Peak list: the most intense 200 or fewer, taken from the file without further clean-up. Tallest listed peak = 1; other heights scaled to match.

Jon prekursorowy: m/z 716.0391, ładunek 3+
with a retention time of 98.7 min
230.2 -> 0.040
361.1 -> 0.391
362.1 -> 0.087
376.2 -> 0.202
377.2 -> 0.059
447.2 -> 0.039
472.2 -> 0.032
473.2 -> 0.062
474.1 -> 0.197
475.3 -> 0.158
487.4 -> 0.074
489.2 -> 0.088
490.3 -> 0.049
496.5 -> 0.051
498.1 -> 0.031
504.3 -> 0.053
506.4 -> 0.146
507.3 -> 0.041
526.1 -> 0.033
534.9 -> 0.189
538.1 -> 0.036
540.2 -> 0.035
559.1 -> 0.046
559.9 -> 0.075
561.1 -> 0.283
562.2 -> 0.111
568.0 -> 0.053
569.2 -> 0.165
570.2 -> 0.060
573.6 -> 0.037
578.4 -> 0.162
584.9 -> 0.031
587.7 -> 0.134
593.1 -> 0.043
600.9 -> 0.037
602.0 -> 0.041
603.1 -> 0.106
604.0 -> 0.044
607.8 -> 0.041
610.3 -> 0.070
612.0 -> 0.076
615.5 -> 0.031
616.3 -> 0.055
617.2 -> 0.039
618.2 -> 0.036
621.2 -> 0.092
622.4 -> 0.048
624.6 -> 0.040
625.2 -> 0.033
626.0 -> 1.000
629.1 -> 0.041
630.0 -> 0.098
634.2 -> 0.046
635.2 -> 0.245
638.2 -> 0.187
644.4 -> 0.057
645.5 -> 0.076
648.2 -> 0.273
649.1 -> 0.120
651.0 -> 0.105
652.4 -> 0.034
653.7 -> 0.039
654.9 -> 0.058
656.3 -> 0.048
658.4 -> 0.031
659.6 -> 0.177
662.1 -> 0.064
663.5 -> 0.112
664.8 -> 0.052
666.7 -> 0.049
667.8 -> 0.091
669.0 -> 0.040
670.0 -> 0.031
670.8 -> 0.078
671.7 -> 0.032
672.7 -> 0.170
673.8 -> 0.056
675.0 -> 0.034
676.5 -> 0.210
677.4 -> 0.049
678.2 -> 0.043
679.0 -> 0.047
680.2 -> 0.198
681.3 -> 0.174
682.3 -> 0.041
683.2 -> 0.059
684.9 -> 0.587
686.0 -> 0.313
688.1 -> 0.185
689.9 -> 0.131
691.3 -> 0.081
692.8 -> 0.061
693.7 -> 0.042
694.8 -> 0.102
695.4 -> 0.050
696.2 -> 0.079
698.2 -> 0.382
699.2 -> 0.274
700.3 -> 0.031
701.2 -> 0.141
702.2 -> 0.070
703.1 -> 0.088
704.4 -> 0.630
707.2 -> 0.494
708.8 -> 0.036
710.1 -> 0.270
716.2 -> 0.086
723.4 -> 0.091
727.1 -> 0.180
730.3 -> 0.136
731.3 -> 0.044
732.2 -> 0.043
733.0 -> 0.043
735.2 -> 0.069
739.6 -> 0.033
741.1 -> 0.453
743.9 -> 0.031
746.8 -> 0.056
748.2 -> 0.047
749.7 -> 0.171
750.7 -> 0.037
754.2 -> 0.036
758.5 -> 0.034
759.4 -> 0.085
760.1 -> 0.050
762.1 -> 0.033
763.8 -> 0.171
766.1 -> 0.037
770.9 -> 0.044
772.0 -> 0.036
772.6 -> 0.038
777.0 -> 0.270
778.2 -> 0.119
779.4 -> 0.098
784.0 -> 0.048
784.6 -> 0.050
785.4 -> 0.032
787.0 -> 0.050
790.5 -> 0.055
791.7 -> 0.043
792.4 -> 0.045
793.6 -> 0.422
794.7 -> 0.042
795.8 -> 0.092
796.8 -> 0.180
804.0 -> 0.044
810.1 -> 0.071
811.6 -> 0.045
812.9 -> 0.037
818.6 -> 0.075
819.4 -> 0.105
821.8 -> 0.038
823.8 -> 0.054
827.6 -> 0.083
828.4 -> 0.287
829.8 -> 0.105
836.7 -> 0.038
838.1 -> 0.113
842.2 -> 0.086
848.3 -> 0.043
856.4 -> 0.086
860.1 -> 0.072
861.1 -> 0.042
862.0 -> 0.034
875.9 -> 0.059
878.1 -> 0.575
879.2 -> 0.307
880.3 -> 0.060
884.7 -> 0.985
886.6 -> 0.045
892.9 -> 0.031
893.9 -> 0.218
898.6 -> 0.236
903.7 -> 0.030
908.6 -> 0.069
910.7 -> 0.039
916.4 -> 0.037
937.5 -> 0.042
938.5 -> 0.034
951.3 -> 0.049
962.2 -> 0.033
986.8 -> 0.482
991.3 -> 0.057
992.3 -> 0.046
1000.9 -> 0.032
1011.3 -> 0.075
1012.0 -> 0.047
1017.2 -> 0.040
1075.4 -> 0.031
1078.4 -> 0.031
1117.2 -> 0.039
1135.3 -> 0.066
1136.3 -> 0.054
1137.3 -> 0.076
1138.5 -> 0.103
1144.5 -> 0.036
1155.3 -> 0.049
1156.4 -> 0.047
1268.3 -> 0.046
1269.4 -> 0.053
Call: [TMT6plex]-LYDYNLGSITESSLWR (very strong)
Modified residues: a TMT 6/10/11-plex tag on the N-terminus | Bond coverage: 10 of 15 | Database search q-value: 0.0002 | From protein: VPS10 domain-containing receptor SorCS1 (Sorcs1, Q9JLC4) | Protein positions: 194-209 | Organism: Mus musculus | Neutral mass: 2145.095 Da | Stretches of unproven order: L1-D3, Y4-L6, T10-E11
What each peak is: 361.1 y2, 362.1 y2 13C, 474.1 y3, 561.1 y4, 562.2 y4 13C, 569.2 b8-H2O²⁺, 578.4 b8²⁺, 603.1 b3-H2O, 604.0 b3-H2O 13C, 621.2 b3, 626.0 b9-H2O²⁺, 648.2 y5, 649.1 y5 13C, 676.5 b10-H2O²⁺, 710.1 precursor-H2O³⁺, 749.7 b11²⁺, 793.6 b12²⁺, 878.1 y7, 879.2 y7 13C, 986.8 b15²⁺, 991.3 y8, 992.3 y8 13C, 1011.3 b6, 1078.4 y9

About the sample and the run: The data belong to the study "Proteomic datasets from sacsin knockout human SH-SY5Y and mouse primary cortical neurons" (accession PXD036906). Biological source: Mus musculus. The peptides result from digestion with trypsin. Tandem mass spectra were obtained by CID. Fragment tolerance: 0.5 m/z.